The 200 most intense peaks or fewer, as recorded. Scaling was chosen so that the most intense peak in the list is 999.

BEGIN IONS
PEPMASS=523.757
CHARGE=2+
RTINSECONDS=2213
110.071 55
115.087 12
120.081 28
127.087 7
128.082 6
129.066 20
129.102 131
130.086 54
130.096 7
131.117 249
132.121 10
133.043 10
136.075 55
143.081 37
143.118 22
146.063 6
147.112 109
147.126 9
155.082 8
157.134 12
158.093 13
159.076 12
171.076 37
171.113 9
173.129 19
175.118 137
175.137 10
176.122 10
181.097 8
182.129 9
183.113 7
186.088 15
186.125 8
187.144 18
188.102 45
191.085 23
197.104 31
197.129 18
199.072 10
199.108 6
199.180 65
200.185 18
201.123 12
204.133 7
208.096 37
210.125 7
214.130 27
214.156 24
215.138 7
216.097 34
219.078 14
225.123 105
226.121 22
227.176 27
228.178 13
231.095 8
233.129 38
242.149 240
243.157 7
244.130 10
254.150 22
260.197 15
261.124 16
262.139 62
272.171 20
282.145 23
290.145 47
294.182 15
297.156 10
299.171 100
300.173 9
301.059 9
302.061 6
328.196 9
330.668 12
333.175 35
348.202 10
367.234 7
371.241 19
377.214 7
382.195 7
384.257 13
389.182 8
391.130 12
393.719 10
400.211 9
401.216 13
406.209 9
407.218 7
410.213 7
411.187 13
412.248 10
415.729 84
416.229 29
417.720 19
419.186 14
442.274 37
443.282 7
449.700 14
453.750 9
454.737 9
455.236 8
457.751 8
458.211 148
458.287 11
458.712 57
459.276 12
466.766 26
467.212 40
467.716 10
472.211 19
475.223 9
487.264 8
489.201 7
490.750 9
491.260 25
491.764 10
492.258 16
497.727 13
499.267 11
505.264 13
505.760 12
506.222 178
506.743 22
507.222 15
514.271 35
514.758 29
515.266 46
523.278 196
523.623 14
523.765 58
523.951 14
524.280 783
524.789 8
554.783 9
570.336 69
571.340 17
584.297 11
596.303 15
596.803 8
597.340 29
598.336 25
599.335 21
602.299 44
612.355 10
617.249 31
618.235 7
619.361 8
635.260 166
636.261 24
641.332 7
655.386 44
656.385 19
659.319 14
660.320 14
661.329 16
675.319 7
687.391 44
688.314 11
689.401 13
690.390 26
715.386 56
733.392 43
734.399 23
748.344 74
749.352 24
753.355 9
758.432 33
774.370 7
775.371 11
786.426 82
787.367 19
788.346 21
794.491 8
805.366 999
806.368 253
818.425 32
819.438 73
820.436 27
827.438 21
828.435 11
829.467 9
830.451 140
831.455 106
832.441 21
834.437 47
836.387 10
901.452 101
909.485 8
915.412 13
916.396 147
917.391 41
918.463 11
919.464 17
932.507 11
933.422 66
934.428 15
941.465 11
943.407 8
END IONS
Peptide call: LQGLESEDR
ID confidence: high, 99%
Chemical formula: C42H71N13O18
Explained intensity: 39%
Bonds covered: 8 of 8
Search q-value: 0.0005
Organism: Cricetulus griseus
Measured neutral mass: 1045.499 Da
Fragment assignments: {"805.366": "y7", "806.368": "y7 M+1", "242.149": "b2", "506.222": "y4", "635.260": "y5", "458.211": "y8-18^2", "916.396": "y8-17", "175.118": "y1", "225.123": "b2-17", "299.171": "b3", "748.344": "y6", "933.422": "y8", "458.712": "y8-18^2 M+1", "290.145": "y2", "917.391": "y8-17 M+1", "467.212": "y8^2", "617.249": "y5-18", "514.758": "parent-18^2", "214.156": "a2", "636.261": "y5 M+1", "749.352": "y6 M+1", "282.145": "b3-17", "143.118": "int. GL-28", "788.346": "y7-17", "186.088": "int. QG", "507.222": "y4 M+1", "934.428": "y8 M+1", "419.186": "y3", "915.412": "y8-18", "158.093": "y1-17", "467.716": "y8^2 M+1", "176.122": "y1 M+1", "171.113": "int. GL", "300.173": "b3 M+1", "618.235": "y5-17"}

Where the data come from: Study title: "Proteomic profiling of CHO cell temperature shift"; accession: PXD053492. organism=Cricetulus griseus. Sample conditions: strain: CHO-K1 (monoclonal antibody producing); material: cells; medium: SFM-II; treatment: temperature shift to 31 °C. Protein cleavage by trypsin. Note that the data were acquired on Orbitrap Eclipse with HCD fragmentation.